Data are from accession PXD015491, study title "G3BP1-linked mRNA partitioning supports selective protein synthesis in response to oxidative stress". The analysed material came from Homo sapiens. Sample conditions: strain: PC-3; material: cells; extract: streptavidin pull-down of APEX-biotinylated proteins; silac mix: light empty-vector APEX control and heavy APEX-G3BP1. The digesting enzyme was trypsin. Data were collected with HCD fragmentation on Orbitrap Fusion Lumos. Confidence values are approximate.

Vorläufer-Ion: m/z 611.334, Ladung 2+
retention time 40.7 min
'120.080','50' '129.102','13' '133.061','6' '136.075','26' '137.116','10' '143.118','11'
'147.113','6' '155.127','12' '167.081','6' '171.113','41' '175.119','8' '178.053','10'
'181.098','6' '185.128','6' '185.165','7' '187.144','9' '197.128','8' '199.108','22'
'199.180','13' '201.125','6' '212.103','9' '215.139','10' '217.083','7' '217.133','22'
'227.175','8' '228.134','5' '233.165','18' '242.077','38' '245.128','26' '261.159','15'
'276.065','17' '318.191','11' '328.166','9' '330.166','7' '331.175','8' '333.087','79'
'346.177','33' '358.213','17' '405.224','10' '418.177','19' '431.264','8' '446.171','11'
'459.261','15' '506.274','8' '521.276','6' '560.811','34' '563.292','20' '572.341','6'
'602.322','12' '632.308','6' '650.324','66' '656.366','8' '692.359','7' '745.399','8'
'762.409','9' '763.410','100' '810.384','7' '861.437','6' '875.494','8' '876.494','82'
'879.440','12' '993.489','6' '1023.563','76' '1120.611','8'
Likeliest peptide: TPFLLSGTSYK(+8.01)
Confidence in the match: 99%
Mods: a heavy SILAC label on K11
Chemical formula: C51[13C]6H88N10[15N]2O17
Calculated mass: 1220.6532 Da
Share of listed intensity explained: 68%
Bond coverage: 10 of 10
Source protein: Trifunctional enzyme subunit beta, mitochondrial (HADHB, P55084)
Order not fixed by the main ion series: none
Peaks accounted for: [(120.080, "imm(F)"), (136.075, "imm(Y)"), (137.116, "y1-H2O+"), (155.127, "y1+"), (171.113, "a2+"), (181.098, "b2-H2O+"), (199.108, "b2+"), (199.180, "internal-LL-CO"), (201.125, "internal-LS"), (217.133, "internal-PF-CO"), (227.175, "internal-LL"), (233.165, "internal-FL-CO"), (245.128, "internal-PF"), (261.159, "internal-FL"), (318.191, "y2+"), (328.166, "b3-H2O+"), (346.177, "b3+"), (358.213, "internal-PFL"), (405.224, "y3+"), (431.264, "a4+"), (459.261, "b4+"), (506.274, "y4+"), (560.811, "y10++"), (563.292, "y5+"), (572.341, "b5+"), (632.308, "y6-H2O+"), (650.324, "y6+"), (745.399, "y7-H2O+"), (763.410, "y7+"), (876.494, "y8+"), (1023.563, "y9+"), (1120.611, "y10+")]